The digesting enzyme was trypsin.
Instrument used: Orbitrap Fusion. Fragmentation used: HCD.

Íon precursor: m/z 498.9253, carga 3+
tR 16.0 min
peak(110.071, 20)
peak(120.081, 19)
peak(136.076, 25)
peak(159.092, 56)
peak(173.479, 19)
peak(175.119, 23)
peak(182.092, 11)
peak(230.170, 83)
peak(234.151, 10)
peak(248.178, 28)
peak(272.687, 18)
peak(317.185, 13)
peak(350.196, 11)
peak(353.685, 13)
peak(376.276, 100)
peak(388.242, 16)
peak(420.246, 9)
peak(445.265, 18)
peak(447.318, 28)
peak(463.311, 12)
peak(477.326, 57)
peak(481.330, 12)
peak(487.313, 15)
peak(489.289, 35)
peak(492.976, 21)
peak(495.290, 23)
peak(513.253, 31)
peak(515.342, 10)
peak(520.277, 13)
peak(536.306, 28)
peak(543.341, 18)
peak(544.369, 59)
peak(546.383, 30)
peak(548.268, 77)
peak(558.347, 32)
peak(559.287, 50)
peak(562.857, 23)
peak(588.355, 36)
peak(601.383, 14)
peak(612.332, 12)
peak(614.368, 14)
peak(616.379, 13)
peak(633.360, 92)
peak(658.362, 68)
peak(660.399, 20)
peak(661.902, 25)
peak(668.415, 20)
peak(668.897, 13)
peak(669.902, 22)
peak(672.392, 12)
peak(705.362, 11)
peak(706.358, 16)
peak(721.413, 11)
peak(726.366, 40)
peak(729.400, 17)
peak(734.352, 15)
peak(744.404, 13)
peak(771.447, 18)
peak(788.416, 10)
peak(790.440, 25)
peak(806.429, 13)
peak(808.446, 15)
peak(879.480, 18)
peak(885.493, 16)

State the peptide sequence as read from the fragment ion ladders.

Precursor neutral mass is 1493.754 Da (m/z 498.9253, charge state 3+).

Series: y; read from: C-terminus; start: water plus a proton (19.018):
y1 376.276: +357.258 = K(+229.16)
y2 536.306: +160.030 = C(+57.02)
y3 633.360: +97.054 = P
Last y ion to whole peptide (MH+): 861.40 = a gap, not read here

Reading the b ions from the N-terminus, with a proton (1.007) as the start:
b2 388.242: +387.235 = possibly A + S, or G + T, after taking off the terminal +229.16
b3 548.268: +160.026 = C(+57.02)
b4 734.352: +186.084 = W

The complement of y 633.360 lies 128.06 from b 734.352: Q

Together the steps give <387.235>C[Carbamidomethyl]WQPC[Carbamidomethyl]K[TMT6plex], with each open stretch written as its mass.

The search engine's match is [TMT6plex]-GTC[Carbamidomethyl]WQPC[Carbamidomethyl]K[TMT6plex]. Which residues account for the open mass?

[TMT6plex]-GT accounts for the 387.235 gap (calc. 387.232).
Peptide mass: 1493.752 Da (calculated).

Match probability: 98%
Peak assignments: 159.092: imm(W); 230.170: whole tag; 317.185: y3(2+); 376.276: y1; 388.242: b2; 520.277: a3; 536.306: y2; 548.268: b3; 633.360: y3; 706.358: a4; 734.352: b4; 744.404: y4-17